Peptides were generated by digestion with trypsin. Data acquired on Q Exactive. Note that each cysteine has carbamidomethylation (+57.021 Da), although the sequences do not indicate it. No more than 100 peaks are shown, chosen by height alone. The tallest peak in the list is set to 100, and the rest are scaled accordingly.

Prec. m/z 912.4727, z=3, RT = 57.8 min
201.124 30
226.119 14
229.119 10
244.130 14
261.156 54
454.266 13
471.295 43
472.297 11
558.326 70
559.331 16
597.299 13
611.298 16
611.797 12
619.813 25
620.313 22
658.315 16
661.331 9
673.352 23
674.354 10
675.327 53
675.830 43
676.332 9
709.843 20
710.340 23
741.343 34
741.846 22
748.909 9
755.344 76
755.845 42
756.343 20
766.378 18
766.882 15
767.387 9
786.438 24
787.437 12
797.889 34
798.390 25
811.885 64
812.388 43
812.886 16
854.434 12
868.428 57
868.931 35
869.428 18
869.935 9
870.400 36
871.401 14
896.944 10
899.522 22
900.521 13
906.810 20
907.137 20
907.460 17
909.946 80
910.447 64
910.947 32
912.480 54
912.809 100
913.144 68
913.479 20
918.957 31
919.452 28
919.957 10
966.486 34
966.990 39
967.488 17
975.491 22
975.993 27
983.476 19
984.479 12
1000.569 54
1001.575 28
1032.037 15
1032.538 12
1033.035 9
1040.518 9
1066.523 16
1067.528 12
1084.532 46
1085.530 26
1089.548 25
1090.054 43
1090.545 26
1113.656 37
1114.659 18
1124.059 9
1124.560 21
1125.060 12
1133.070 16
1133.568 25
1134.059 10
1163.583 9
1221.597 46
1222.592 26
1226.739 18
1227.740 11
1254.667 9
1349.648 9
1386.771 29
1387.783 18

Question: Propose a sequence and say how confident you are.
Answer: DISDARPDITHQCLLTLLDSPINK
Reliability: 0.99

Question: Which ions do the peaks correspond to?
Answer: a2 201.124, b2 229.119, y2-NH3 244.130, y2 261.156, y4-NH3 454.266, y4 471.295, y4 13C 472.297, y5 558.326, y5 13C 559.331, b11^2 611.298, b11^2 13C 611.797, b6 658.315, y6 673.352, y6 13C 674.354, b12^2 675.327, b12^2 13C 675.830, b12^2 13C2 676.332, y13-H2O^2 748.909, b13^2 755.344, b13^2 13C 755.845, b13^2 13C2 756.343, y7 786.438, y7 13C 787.437, b14^2 811.885, b14^2 13C 812.388, b14^2 13C2 812.886, b15^2 868.428, b15^2 13C 868.931, b15^2 13C2 869.428, b15^2 13C3 869.935, b8 870.400, b8 13C 871.401, y8 899.522, y8 13C 900.521, b16-H2O^2 909.946, b16-H2O^2 13C 910.447, b16-H2O^2 13C2 910.947, p^3 912.480, p^3 13C 912.809, p^3 13C2 913.144, p^3 13C3 913.479, b16^2 918.957, b16^2 13C 919.452, b16^2 13C2 919.957, b17-H2O^2 966.486, b17-H2O^2 13C 966.990, b17-H2O^2 13C2 967.488, b17^2 975.491, b17^2 13C 975.993, b9 983.476, b9 13C 984.479, y9 1000.569, y9 13C 1001.575, b18^2 1032.037, b18^2 13C 1032.538, b18^2 13C2 1033.035, b10-H2O 1066.523, b10-H2O 13C 1067.528, b10 1084.532, b10 13C 1085.530, b19^2 1089.548, b19^2 13C 1090.054, y10 1113.656, y10 13C 1114.659, b20-H2O^2 1124.059, b20-NH3^2 1124.560, b20-NH3^2 13C 1125.060, b20^2 1133.070, b20^2 13C 1133.568, b11 1221.597, b11 13C 1222.592, y11 1226.739, y11 13C 1227.740, b12 1349.648, y12 1386.771, y12 13C 1387.783

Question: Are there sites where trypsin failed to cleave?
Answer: None present.